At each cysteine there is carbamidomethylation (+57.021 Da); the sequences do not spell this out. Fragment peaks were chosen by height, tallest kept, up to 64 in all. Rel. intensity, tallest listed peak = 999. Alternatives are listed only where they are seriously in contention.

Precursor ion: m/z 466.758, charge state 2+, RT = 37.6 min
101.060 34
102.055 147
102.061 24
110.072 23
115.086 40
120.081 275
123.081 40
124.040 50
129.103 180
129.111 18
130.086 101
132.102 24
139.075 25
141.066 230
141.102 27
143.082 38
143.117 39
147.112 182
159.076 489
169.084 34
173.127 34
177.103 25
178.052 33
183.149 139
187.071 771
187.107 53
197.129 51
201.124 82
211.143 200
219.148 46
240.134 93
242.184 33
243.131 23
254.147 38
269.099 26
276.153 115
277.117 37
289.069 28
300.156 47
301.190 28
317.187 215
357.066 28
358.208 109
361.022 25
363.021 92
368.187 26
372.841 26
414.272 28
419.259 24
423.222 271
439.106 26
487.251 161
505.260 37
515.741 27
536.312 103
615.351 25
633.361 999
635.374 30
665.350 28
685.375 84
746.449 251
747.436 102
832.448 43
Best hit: GELPLFEK
Probability: 0.99
Modifications: none
Theoretical neutral mass: 931.5015 Da
Intensity explained: 70%
Cleavages seen: 6 of 7
Taxon: Bacillus subtilis
Fragment matches:
ion	m/z
y1+	147.112
y2+	276.153
y3+	423.222
y4+	536.312
y5+	633.361
y5++	317.187
y6+	746.449
b2+	187.071
b3+	300.156
y1-H2O+	129.103
y1-NH3+	130.086
y5-H2O+	615.351
a2+	159.076
internal-LP-CO	183.149
internal-LP	211.143
internal-FE	277.117
internal-PLFE	487.251
imm E	102.055
imm F	120.081

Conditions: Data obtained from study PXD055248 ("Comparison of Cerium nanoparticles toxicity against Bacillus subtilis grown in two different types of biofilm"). Biological source: Bacillus subtilis. The study compares the proteome of Bacillus subtilis grown in two biofilm modes, pellicle biofilm and swarming, and the bacterial response to cerium oxide and SiO2 nanoparticles at high and low concentrations in each mode. Shotgun proteomics was used to find differences linked to growth mode, such as sporulation, and to nanoparticle exposure, such as iron homeostasis. Sample details: strain: NCIB3610. Proteins were digested with trypsin. Recorded on Q Exactive.